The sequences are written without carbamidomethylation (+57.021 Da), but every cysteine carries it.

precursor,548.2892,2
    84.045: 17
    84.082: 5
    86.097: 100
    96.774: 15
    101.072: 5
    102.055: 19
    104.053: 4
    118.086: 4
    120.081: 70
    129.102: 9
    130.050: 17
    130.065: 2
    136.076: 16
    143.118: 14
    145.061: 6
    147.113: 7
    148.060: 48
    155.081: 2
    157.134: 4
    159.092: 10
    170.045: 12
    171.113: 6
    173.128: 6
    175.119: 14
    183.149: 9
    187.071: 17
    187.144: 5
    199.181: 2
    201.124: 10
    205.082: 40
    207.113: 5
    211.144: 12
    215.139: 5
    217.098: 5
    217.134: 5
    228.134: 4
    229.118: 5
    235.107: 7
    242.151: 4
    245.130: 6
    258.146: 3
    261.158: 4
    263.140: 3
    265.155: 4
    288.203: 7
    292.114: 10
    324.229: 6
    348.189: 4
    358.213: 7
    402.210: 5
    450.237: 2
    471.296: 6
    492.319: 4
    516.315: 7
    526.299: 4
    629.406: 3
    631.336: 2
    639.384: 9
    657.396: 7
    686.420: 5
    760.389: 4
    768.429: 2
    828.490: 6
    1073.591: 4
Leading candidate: FPIISVFSGE
Conf.: very strong
Modified residues: none; Chemical formula: C53H78N10O15; Calculated mass: 1094.5648 Da; Precursor mass error: -0.9 ppm; Backbone bonds with an ion: 7 of 9; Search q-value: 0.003; Stretches of unproven order: F1-P2, S5-V6
Peak labels:
84.045  imm. E-H2O
86.097  imm. L/I
102.055  imm. E
120.081  imm. F
130.050  y(1)-H2O
145.061  internal SG
148.060  y(1)
173.128  internal IS-CO
183.149  internal PI-CO
187.071  y(2)-H2O
201.124  internal IS
205.082  y(2)
207.113  internal FS-CO
211.144  internal PI
217.098  internal FS-H2O
217.134  a(2)
235.107  internal FS
245.130  b(2)
292.114  y(3)
324.229  internal PII
358.213  b(3)
471.296  b(4)
629.406  a(6)
639.384  b(6)-H2O
657.396  b(6)

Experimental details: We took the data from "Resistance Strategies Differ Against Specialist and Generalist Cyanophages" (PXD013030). Recorded for this sample: organism: Synechococcus; treatment: cyanophage infection. Cleaved with trypsin. Tandem mass spectra were obtained on Q Exactive by means of HCD fragmentation.